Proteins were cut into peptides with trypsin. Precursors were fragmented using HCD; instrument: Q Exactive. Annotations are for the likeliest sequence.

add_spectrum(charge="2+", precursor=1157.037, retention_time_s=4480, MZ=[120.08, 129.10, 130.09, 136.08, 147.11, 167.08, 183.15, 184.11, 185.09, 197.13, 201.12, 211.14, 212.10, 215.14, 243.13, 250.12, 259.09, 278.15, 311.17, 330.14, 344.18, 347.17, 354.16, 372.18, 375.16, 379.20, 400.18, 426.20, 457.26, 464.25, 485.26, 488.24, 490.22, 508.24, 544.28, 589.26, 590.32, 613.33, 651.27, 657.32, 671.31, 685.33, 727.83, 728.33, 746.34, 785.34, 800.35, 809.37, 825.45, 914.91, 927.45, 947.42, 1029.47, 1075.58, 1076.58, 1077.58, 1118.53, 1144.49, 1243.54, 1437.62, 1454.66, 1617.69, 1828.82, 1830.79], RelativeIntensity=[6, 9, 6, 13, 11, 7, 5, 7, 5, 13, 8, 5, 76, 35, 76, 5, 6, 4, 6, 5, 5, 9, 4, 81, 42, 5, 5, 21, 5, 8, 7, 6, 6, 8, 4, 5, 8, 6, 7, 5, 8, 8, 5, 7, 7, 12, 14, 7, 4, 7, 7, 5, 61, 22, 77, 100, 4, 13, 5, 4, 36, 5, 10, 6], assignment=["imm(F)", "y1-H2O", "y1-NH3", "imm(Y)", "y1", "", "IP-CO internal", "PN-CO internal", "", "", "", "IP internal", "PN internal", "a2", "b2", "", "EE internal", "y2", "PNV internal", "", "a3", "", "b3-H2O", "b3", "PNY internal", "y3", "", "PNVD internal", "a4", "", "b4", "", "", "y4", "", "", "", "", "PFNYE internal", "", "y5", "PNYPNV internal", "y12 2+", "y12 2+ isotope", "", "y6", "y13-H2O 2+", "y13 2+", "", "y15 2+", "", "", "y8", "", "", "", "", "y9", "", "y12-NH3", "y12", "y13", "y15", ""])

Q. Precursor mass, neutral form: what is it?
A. Computed: 2312.059 Da. Method: (m/z − 1.00728) × 2.

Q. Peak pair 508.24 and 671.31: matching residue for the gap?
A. A residue mass of 163.06, that of tyrosine (Y), matches the observed gap of 163.07.

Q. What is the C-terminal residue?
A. The residue is lysine (K).

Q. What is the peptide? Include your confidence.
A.
  LEEIPNYPNVDPFNYETMK | near certain, 99%

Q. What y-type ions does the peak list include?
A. y1, y2, y3, y4, y5, y6, y8, y9, y12, y13 and y15.

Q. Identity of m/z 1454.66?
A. For m/z 1454.66, the assignment is y12: the last 12 residues (PNVDPFNYETMK), charge 1+.

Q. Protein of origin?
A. Serine/threonine-protein phosphatase 4 regulatory subunit 2 (PPP4R2r, Q9W2U4), residues 71 to 89.

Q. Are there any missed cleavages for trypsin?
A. No, none.